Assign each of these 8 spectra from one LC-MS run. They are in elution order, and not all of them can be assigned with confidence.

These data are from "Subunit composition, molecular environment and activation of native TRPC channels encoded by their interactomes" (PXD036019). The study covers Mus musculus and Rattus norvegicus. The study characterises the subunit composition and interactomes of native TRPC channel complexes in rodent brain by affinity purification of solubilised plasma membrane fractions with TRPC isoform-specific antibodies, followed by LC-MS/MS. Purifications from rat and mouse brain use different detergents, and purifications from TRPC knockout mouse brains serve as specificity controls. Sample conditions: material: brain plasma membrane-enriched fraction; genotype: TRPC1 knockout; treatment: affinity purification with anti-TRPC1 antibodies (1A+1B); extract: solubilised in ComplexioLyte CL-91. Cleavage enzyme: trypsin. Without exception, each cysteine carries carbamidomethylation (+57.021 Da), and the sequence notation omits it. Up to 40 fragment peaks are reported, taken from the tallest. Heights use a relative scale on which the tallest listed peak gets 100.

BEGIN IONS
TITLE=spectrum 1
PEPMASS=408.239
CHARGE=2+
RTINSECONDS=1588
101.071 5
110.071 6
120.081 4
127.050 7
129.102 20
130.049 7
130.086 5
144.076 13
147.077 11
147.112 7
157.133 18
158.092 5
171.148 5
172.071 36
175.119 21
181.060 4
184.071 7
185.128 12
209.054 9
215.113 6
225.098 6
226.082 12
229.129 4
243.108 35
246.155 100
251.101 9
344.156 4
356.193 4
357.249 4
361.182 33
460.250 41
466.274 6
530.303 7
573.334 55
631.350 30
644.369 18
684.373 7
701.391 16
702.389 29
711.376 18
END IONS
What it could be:
  NKIVS[Formyl]AR, 0.90
Formula: C34H62N12O11 | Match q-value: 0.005 | Protein's organism: Mus musculus
Peak annotations: 158.092 (y1-NH3); 175.119 (y1); 229.129 (y2-NH3); 246.155 (y2); 344.156 (y3-NH3); 361.182 (y3); 460.250 (y4); 573.334 (y5)

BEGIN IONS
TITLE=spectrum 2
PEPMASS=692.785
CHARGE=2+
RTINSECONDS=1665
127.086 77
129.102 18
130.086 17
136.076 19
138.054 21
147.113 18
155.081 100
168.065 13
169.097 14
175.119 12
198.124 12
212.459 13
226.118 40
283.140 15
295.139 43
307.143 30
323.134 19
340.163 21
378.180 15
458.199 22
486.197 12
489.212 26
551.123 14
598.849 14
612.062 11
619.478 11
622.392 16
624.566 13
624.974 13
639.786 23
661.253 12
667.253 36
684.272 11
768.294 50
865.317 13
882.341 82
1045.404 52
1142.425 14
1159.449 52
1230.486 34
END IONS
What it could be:
  GPANYNTCT[Formyl]ACK, 0.85
  another sequence or form, 0.15
Formula: C55H85N17O21S2 | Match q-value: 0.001
Peak annotations: 127.086 (a2); 129.102 (y1-H2O); 130.086 (y1-NH3); 136.076 (immonium Y); 147.113 (y1); 155.081 (b2); 169.097 (internal-PA); 198.124 (a3); 226.118 (b3); 283.140 (internal-PAN); 307.143 (y2); 323.134 (b4-NH3); 340.163 (b4); 378.180 (y3); 486.197 (b5-NH3); 489.212 (y4-H2O); 667.253 (y5); 684.272 (parent-NH3++); 768.294 (y6); 865.317 (y7-NH3); 882.341 (y7); 1045.404 (y8); 1142.425 (y9-NH3); 1159.449 (y9); 1230.486 (y10)

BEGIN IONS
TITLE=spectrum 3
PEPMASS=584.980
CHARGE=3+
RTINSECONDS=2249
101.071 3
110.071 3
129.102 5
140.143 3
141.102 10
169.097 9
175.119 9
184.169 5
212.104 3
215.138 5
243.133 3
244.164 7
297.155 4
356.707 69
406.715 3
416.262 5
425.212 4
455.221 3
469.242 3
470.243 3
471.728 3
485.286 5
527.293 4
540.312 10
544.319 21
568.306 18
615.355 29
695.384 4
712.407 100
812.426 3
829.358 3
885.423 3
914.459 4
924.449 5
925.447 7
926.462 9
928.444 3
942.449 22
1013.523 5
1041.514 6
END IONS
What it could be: not identified

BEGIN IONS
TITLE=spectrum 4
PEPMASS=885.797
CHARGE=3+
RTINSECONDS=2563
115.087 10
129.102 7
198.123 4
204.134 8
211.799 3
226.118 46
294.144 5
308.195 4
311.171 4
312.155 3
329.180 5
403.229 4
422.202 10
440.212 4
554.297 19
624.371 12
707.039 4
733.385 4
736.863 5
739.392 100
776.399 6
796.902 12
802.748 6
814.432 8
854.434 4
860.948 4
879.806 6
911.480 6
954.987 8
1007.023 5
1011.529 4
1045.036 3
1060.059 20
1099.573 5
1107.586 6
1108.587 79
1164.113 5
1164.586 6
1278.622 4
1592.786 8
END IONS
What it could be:
  [Formyl]-VSPQPPLSTKPSTAEPRPPAGEAQGK, 0.50
  VS[Formyl]PQPPLSTKPSTAEPRPPAGEAQGK, 0.35
Peak annotations for the leading candidate: 129.102 (y1-H2O); 198.123 (internal-PQ-CO); 204.134 (y2); 226.118 (internal-PQ); 294.144 (b3-H2O); 308.195 (internal-PPL); 312.155 (b3); 403.229 (y4); 422.202 (b4-H2O); 440.212 (b4); 554.297 (y11++); 624.371 (internal-PPLSTK); 796.902 (y16++); 814.432 (y24+++); 854.434 (y9); 860.948 (y17++); 911.480 (y18++); 954.987 (y19++); 1011.529 (y20++); 1060.059 (y21++); 1099.573 (y22-H2O++); 1107.586 (y11); 1108.587 (y22++); 1164.113 (y23-NH3++); 1592.786 (y16)

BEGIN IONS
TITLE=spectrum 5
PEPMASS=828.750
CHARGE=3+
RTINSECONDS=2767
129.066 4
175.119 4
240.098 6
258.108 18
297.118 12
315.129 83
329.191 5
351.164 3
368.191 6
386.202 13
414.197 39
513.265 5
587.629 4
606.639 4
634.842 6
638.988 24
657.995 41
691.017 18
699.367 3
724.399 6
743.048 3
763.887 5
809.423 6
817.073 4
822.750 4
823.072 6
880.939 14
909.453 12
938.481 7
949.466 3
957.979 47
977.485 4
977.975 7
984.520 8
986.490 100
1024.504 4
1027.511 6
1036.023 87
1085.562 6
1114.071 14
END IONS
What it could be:
  [Formyl]-TQGVVGPGPHEEQRPYPQGLPGR, 0.85
  another sequence or form, 0.15
Formula: C108H166N34O34 | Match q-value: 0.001 | Protein's organism: Mus musculus
Peak annotations: 175.119 (y1); 240.098 (b2-H2O); 258.108 (b2); 297.118 (b3-H2O); 315.129 (b3); 329.191 (y3); 386.202 (a4); 414.197 (b4); 513.265 (b5); 634.842 (y11++); 699.367 (y12++); 743.048 (y21+++); 763.887 (y13++); 822.750 (parent-H2O+++); 823.072 (parent-NH3+++); 909.453 (y16++); 949.466 (y17-NH3++); 957.979 (y17++); 977.485 (y18-H2O++); 977.975 (y18-NH3++); 984.520 (y9); 986.490 (y18++); 1027.511 (y19-NH3++); 1036.023 (y19++); 1085.562 (y20++); 1114.071 (y21++)

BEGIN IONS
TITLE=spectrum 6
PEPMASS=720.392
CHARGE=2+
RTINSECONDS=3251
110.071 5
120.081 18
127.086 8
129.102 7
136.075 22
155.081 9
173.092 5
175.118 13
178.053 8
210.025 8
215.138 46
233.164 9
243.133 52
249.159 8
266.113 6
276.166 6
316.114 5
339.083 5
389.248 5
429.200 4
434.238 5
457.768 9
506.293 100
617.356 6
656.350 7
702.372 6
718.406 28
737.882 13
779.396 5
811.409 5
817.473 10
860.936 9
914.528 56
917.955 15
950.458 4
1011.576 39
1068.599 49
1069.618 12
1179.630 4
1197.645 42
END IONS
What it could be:
  LEEGPPVTT[Formyl]VLTR, 0.75
  LEEGPPVT[Formyl]TVLTR, 0.10
  another sequence or form, 0.15
Peak annotations for the leading candidate: 127.086 (internal-GP-CO); 155.081 (internal-GP); 175.118 (y1); 215.138 (a2); 243.133 (b2); 276.166 (y2); 316.114 (internal-EEG); 389.248 (y3); 429.200 (b4); 457.768 (y8++); 506.293 (y9++); 617.356 (y5); 718.406 (y6); 817.473 (y7); 914.528 (y8); 1011.576 (y9); 1068.599 (y10); 1069.618 (y10 isotope); 1179.630 (y11-H2O); 1197.645 (y11)

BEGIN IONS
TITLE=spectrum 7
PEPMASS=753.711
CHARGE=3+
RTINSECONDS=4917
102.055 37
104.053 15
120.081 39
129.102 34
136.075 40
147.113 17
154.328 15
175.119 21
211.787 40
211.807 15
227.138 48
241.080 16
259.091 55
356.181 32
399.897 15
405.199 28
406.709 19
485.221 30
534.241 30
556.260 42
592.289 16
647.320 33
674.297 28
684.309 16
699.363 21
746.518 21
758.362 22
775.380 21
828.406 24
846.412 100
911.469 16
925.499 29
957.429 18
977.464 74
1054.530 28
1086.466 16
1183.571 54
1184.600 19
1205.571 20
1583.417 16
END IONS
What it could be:
  [Formyl]-VVEEAQKLEEVMAQLEEEK, 0.85
  another sequence or form, 0.15
Formula: C96H159N23O37S | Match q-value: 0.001 | Protein's organism: Mus musculus
Peak annotations: 102.055 (immonium E); 104.053 (immonium M); 129.102 (y1-H2O); 147.113 (y1); 227.138 (b2); 241.080 (internal-EE-H2O); 259.091 (internal-EE); 356.181 (b3); 405.199 (y3); 406.709 (b7++); 485.221 (b4); 534.241 (y4); 556.260 (b5); 592.289 (b10++); 647.320 (y5); 684.309 (b6); 758.362 (y6-NH3); 775.380 (y6); 828.406 (y7-H2O); 846.412 (y7); 925.499 (b8); 977.464 (y8); 1054.530 (b9); 1183.571 (b10); 1205.571 (y10)

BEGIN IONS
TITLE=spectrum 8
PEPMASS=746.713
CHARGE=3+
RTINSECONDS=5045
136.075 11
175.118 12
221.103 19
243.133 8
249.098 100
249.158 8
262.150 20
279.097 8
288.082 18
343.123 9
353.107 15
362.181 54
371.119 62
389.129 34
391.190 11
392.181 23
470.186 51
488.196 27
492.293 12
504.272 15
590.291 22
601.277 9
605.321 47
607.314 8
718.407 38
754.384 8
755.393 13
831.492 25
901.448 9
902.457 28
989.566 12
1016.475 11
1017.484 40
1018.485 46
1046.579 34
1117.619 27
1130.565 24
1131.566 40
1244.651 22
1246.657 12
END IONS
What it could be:
  [Formyl]-SGDTVLYDLEAGSALLTLESR, 0.75
  S[Formyl]GDTVLYDLEAGSALLTLESR, 0.10
  another sequence or form, 0.15
Protein's organism: Mus musculus
Peak annotations for the leading candidate: 136.075 (immonium Y); 175.118 (y1); 243.133 (internal-LE); 262.150 (y2); 279.097 (internal-YD); 288.082 (b3); 371.119 (b4-H2O); 389.129 (b4); 391.190 (y3); 392.181 (internal-LYD); 470.186 (b5-H2O); 488.196 (b5); 504.272 (y4); 601.277 (b6); 605.321 (y5); 718.407 (y6); 831.492 (y7); 989.566 (y9); 1046.579 (y10); 1117.619 (y11); 1246.657 (y12)